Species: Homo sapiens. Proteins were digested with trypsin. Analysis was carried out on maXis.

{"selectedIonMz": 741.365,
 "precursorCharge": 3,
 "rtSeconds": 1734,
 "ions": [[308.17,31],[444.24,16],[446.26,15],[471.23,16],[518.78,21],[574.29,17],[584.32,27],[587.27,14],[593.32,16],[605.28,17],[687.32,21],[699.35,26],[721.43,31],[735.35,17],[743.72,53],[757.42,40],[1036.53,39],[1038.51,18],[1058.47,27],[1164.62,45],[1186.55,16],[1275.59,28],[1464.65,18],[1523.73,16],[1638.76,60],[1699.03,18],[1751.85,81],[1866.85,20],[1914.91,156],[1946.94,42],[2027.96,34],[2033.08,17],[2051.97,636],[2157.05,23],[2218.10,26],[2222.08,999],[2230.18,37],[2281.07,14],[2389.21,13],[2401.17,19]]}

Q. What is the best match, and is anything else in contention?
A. AVHYLDETEQWEKFGLEK
Probability: 99%

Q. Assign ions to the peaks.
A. {"446.26": "y_4", "593.32": "y_5", "721.43": "y_6", "1036.53": "y_8", "518.78": "y_8++", "1164.62": "y_9", "1523.73": "y_12", "1638.76": "y_13", "1751.85": "y_14", "1914.91": "y_15", "2051.97": "y_16", "308.17": "b_3", "471.23": "b_4", "584.32": "b_5", "699.35": "b_6", "1058.47": "b_9", "1186.55": "b_10", "1946.94": "b_16", "574.29": "y_9-NH3++", "735.35": "precursor-H2O+++", "2222.08": "precursor"}

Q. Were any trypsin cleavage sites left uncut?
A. The count is 1, after K13.

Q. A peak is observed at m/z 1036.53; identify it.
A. The ion at m/z 1036.53 is y_8, corresponding to the last 8 residues (WEKFGLEK), charge 1+.